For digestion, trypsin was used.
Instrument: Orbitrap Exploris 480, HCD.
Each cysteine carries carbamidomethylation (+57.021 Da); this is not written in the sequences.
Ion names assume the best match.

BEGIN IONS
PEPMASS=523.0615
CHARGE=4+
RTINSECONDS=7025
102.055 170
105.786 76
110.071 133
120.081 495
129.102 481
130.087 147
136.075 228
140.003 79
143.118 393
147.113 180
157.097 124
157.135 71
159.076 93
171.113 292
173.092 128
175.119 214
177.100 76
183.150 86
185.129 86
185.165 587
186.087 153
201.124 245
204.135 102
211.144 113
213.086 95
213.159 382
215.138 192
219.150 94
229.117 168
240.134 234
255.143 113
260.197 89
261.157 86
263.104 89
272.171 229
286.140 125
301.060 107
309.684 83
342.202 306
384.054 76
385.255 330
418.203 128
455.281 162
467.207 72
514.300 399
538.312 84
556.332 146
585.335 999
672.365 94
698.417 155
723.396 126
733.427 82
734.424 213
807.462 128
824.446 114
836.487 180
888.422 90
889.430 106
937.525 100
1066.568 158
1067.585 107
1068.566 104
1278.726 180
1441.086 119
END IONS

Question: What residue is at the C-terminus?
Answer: Arginine (R)

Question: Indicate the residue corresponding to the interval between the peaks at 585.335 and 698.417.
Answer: Delta = 113.082; match: leucine or isoleucine (L/I) (residue mass 113.084).

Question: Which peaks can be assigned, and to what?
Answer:
175.119 y1 +R
272.171 y2 +P
385.255 y3 +I
514.300 y4 +E
585.335 y5 +A
698.417 y6 +I
213.159 b2 +IV
342.202 b3 +E
455.281 b4 +I
556.332 b5 +T
1278.726 b12
255.143 y2-NH3
185.165 a2
102.055 imm(E)

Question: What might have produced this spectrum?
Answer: IVEITPLTKPADIIAEIPR (99%)

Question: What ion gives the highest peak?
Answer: m/z 585.335 is y5: the last 5 residues (AEIPR), charge 1+.